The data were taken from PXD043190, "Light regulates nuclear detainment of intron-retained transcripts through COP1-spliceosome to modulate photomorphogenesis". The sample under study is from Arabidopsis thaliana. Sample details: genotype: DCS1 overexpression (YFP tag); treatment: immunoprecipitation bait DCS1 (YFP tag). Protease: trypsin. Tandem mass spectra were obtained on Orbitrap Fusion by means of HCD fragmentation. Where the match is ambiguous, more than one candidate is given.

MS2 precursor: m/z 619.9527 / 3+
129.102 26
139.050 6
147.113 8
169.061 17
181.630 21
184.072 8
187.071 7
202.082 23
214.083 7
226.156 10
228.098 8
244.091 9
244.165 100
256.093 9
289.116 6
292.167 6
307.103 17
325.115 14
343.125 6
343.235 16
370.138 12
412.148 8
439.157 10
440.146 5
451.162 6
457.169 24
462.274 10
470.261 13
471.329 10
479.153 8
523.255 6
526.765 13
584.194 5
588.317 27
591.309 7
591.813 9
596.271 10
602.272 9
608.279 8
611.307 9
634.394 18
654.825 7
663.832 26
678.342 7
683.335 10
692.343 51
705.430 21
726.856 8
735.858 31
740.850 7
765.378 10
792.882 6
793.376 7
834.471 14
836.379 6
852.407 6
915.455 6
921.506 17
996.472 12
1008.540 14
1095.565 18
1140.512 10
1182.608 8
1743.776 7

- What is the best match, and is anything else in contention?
  EGSNSGSGSSSSEAYKVPK
Probability correct: 99%

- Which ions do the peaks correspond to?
  129.102 -> y1-H2O, 147.113 -> y1, 169.061 -> b2-H2O, 184.072 -> internal SN-H2O, 187.071 -> b2, 202.082 -> internal SN, 226.156 -> y2-H2O, 244.165 -> y2, 256.093 -> b3-H2O, 289.116 -> internal SNS, 292.167 -> internal YK, 343.235 -> y3, 370.138 -> b4-H2O, 457.169 -> b5-H2O, 462.274 -> internal AYKV, 471.329 -> y4, 611.307 -> y12-H2O 2+, 634.394 -> y5, 654.825 -> y13-H2O 2+, 663.832 -> y13 2+, 683.335 -> y14-H2O 2+, 692.343 -> y14 2+, 705.430 -> y6, 726.856 -> y15-H2O 2+, 735.858 -> y15 2+, 792.882 -> y16 2+, 793.376 -> y16 2+ iso1, 834.471 -> y7, 921.506 -> y8, 1008.540 -> y9, 1095.565 -> y10, 1182.608 -> y11

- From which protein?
  Protein PLASTID TRANSCRIPTIONALLY ACTIVE 16, chloroplastic (PTAC16, Q9STF2), residues 280 to 298; it is shared, with other genes numbering 1.